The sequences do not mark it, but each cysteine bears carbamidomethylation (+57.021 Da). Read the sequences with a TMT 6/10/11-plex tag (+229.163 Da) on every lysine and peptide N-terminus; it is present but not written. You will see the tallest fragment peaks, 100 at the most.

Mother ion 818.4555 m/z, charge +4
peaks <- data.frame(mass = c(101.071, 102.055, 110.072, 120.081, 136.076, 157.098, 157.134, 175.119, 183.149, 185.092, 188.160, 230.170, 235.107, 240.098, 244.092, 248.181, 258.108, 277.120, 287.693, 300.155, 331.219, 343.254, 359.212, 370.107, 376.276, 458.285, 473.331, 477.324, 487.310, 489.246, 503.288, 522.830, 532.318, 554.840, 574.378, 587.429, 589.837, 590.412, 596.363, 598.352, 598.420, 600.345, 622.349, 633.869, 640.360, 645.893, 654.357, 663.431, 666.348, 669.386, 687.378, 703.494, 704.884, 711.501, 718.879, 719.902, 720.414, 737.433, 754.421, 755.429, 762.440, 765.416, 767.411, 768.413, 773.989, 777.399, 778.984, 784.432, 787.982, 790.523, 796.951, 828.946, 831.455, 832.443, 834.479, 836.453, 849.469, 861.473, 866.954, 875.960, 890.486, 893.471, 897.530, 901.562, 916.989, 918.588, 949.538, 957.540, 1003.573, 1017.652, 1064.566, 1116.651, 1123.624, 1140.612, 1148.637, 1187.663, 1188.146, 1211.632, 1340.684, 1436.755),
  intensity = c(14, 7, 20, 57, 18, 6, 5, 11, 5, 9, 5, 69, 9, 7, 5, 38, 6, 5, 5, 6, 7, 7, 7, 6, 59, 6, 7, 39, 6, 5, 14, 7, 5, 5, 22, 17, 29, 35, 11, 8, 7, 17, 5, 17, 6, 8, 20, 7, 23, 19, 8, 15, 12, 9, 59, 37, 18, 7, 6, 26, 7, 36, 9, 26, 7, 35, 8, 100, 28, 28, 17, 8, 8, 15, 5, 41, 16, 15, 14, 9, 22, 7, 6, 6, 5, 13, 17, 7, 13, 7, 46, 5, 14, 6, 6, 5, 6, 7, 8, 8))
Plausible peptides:
  EVFGDLLLTKPTEASADQLPSPSQLR	99%
Modified residues: only the fixed ones
Molecular formula: C140[13C]8H242N34[15N]2O46
Bond coverage: 16 of 25
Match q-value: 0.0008
From protein: 1-phosphatidylinositol 4,5-bisphosphate phosphodiesterase gamma-2 (PLCG2, P16885)
Observed mass: 3269.793 Da
Residues whose order the peaks leave open: F3-D5, T9-K10, P11-S15, S23-L25
Explained peaks: y_1 at 175.119, y_4 at 503.288, y_5 at 600.345, y_6 at 687.378, y_7 at 784.432, y_8 at 897.530, y_10 at 1140.612, y_11 at 1211.632, b_1 at 359.212, b_2 at 458.285, b_5 at 777.399, b_6 at 890.486, b_7 at 1003.573, b_8 at 1116.651, b_10^2 at 787.982, b_17^2 at 1123.624, b_18^2 at 1187.663, y_7-NH3 at 767.411, b_10-H2O^2 at 778.984, a_1 at 331.219, imm Q at 101.071, imm E at 102.055, imm F at 120.081, whole tag at 230.170

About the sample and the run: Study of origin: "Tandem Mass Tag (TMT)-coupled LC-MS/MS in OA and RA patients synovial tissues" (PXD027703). The analysed material came from Homo sapiens. Enzymatic digestion was performed using trypsin. The fragmentation method was HCD, and the measurements were made on Q Exactive.